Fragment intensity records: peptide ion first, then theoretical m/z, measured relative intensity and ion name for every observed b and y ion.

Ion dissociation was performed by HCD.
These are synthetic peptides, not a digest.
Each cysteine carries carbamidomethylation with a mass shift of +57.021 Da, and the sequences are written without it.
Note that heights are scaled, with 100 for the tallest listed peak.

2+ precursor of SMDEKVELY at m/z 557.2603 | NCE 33
<pre>
182.08=100 "y1";
219.08=29 "b2";
295.17=22 "y2";
334.11=16 "b3";
410.18=2 "b7^2+";
424.21=1 "y3";
463.15=13 "b4";
466.72=1 "b8^2+";
513.74=1 "y8^2+";
523.28=1 "y4";
591.24=8 "b5";
651.37=10 "y5";
690.31=17 "b6";
780.41=7 "y6";
819.36=39 "b7";
895.44=32 "y7";
932.44=12 "b8";
1026.48=1 "y8"
</pre>

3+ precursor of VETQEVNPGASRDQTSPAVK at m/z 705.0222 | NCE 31
<pre>
147.11=10 "y1";
229.12=56 "b2";
246.18=7 "y2";
330.17=10 "b3";
414.27=17 "y4";
458.22=7 "b4";
501.30=3 "y5";
544.79=3 "y10^2+";
580.31=1 "y11^2+";
587.27=7 "b5";
602.35=2 "y6";
608.82=5 "y12^2+";
657.34=89 "y13^2+";
686.34=2 "b6";
714.37=77 "y14^2+";
730.41=4 "y7";
763.90=72 "y15^2+";
800.38=1 "b7";
828.42=100 "y16^2+";
845.44=1 "y8";
892.45=32 "y17^2+";
898.92=1 "b17^2+";
934.44=6 "b18^2+";
942.97=76 "y18^2+";
1007.50=12 "y19^2+";
1159.61=1 "y11";
1216.63=1 "y12";
1313.68=7 "y13";
1427.72=1 "y14"
</pre>

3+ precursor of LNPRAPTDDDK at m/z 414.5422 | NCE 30
<pre>
147.11=6 "y1";
228.13=11 "b2";
262.14=17 "y2";
325.19=1 "b6^2+";
345.65=1 "y6^2+";
377.17=5 "y3";
381.17=1 "y7^2+";
459.22=1 "y8^2+";
492.19=2 "y4";
507.75=100 "y9^2+";
552.33=1 "b5";
564.77=23 "y10^2+";
593.24=2 "y5";
690.29=1 "y6";
761.33=1 "y7"
</pre>

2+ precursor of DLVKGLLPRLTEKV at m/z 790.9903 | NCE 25
<pre>
229.12=45 "b2";
246.18=17 "y2";
328.19=32 "b3";
375.22=4 "y3";
456.28=3 "b4";
476.27=4 "y4";
513.30=14 "b5";
563.35=6 "y10^2+";
626.39=21 "b6";
627.40=98 "y11^2+";
668.40=9 "b12^2+";
676.93=44 "y12^2+";
732.45=100 "b13^2+";
733.48=35 "y13^2+";
739.47=34 "b7";
842.51=68 "y7";
955.59=26 "y8";
1068.68=15 "y9";
1125.70=79 "y10";
1253.79=17 "y11";
1335.80=6 "b12"
</pre>

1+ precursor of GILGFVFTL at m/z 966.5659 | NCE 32
<pre>
132.10=6 "y1";
171.11=69 "b2";
233.15=73 "y2";
284.20=57 "b3";
341.22=100 "b4";
380.22=24 "y3";
488.29=97 "b5";
587.36=25 "b6";
734.42=6 "b7"
</pre>

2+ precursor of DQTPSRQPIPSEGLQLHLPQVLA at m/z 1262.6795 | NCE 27
<pre>
527.32=82 "y5";
640.40=19 "y6";
685.33=5 "b6";
777.46=13 "y7";
813.38=9 "b7";
817.91=5 "b15^2+";
874.45=4 "b16^2+";
890.55=4 "y8";
942.98=57 "b17^2+";
999.52=100 "b18^2+";
1023.52=40 "b9";
1048.05=4 "b19^2+";
1090.61=15 "y20^2+";
1112.08=23 "b20^2+";
1141.14=6 "y21^2+";
1161.61=54 "b21^2+";
1188.71=6 "y11";
1205.17=37 "y22^2+";
1218.16=57 "b22^2+";
1336.65=5 "b12";
1501.84=6 "y14"
</pre>